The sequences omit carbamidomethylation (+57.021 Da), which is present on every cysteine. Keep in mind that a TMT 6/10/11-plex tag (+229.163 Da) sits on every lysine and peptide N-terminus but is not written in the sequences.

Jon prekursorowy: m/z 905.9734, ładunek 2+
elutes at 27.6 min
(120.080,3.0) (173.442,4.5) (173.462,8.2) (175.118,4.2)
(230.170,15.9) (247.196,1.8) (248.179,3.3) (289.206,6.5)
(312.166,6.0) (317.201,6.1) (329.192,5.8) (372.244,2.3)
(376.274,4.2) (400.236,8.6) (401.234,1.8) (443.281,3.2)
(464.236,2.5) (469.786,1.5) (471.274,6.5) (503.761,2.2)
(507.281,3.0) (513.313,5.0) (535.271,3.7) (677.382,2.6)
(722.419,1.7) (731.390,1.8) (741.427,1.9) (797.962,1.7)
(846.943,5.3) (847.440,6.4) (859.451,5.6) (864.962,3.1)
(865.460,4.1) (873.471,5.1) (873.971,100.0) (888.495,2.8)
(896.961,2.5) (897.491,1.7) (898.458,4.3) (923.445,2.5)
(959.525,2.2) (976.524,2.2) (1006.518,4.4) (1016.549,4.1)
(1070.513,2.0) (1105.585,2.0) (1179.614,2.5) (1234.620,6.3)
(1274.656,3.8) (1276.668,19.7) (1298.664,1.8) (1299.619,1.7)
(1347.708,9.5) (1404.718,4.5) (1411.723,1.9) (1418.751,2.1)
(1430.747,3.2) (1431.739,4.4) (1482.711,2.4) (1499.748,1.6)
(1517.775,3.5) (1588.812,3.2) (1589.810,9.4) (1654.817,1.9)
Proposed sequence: SM[Oxidation]APYGAFVEIAPGR
Chance of being right: 0.99
Other possibilities: nothing close
Calculated mass: 1809.9286 Da; Matched intensity: 71%; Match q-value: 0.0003; Precursor neutral mass: 1809.932 Da
Ion assignments: 120.08 imm(F), 175.12 y1, 230.17 whole tag, 289.21 a1, 312.17 y3-NH3, 317.20 b1, 329.19 y3, 400.24 y4, 464.24 b2, 471.27 b3-CH4SO, 507.28 a3, 513.31 y5, 535.27 b3, 731.39 b5-CH4SO, 741.43 y7, 859.45 b7-CH4SO, 873.97 prec-CH4SO++, 888.50 y8, 896.96 prec-H2O++, 923.45 b7, 959.53 y9, 1006.52 b8-CH4SO, 1016.55 y10, 1070.51 b8, 1105.59 b9-CH4SO, 1179.61 y11, 1234.62 b10-CH4SO, 1276.67 y12, 1347.71 y13, 1411.72 b11, 1418.75 b12-CH4SO, 1430.75 y14-CH4SO, 1431.74 y14-CH4SO isotope

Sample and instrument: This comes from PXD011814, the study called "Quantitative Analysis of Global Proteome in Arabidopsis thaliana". The sample was prepared from Arabidopsis thaliana. Sample details: material: seedling. Digestion protease: trypsin. The peptide ions were fragmented by HCD; the mass spectrometer was Q Exactive.